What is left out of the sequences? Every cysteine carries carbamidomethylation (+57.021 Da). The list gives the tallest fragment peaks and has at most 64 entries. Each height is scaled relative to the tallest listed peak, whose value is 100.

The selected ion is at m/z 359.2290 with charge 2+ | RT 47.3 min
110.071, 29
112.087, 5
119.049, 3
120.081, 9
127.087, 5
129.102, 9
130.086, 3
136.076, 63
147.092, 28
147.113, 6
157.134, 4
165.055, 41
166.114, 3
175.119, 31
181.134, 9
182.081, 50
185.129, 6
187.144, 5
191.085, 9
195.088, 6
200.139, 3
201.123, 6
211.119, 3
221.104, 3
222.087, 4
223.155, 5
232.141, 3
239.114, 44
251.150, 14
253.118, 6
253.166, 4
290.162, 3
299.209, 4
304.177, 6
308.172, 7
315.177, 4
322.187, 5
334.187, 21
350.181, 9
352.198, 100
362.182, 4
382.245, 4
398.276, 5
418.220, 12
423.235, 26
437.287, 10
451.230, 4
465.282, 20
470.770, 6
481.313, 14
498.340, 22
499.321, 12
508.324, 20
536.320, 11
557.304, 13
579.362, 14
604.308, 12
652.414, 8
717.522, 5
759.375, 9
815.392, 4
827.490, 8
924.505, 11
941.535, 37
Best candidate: unidentified
Precursor neutral mass: 716.443 Da

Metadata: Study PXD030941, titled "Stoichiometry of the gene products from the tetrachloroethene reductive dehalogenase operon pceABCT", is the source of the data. Proteins were subjected to digestion with trypsin. Instrument = Orbitrap Exploris 480.